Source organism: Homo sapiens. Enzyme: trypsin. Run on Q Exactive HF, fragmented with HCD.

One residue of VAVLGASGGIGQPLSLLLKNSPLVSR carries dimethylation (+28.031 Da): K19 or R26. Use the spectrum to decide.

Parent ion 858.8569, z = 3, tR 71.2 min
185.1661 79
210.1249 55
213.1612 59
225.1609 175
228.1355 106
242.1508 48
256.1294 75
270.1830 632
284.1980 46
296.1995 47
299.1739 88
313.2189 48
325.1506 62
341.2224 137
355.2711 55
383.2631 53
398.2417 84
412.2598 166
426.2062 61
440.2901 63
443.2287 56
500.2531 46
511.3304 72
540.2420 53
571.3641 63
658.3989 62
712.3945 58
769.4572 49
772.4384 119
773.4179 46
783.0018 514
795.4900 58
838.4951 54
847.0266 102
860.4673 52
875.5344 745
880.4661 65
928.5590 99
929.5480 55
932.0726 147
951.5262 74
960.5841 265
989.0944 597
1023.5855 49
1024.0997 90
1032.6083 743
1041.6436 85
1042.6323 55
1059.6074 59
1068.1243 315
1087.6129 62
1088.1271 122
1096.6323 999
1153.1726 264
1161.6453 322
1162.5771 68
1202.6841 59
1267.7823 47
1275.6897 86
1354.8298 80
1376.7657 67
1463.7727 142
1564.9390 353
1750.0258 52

The site turns out to be K19: VAVLGASGGIGQPLSLLLK(+28.03)NSPLVSR. Placement on K19 fits y5+ at 571.3641, y6+ at 658.3989 and y7+ at 772.4384; placement on R26 does not.

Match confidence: 90%
Assignments: 571.3641: y5+, 658.3989: y6+, 772.4384: y7+, 928.5590: y8+, 1041.6436: y9+, 1354.8298: y12+, 783.0018: y14++, 847.0266: y15++, 1750.0258: y16+, 875.5344: y16++, 932.0726: y17++, 960.5841: y18++, 989.0944: y19++, 1032.6083: y20++, 1068.1243: y21++, 1096.6323: y22++, 1153.1726: y23++, 270.1830: b3+, 383.2631: b4+, 440.2901: b5+, 511.3304: b6+, 712.3945: b9+, 838.4951: y15-NH3++, 1024.0997: y20-NH3++, 1059.6074: y21-NH3++, 1088.1271: y22-NH3++, 1202.6841: b14-H2O+, 355.2711: a4+, 185.1661: VL-CO internal, 213.1612: VL internal, 228.1355: GGI internal, 242.1508: LGA internal, 284.1980: AVL internal, 299.1739: IGQ internal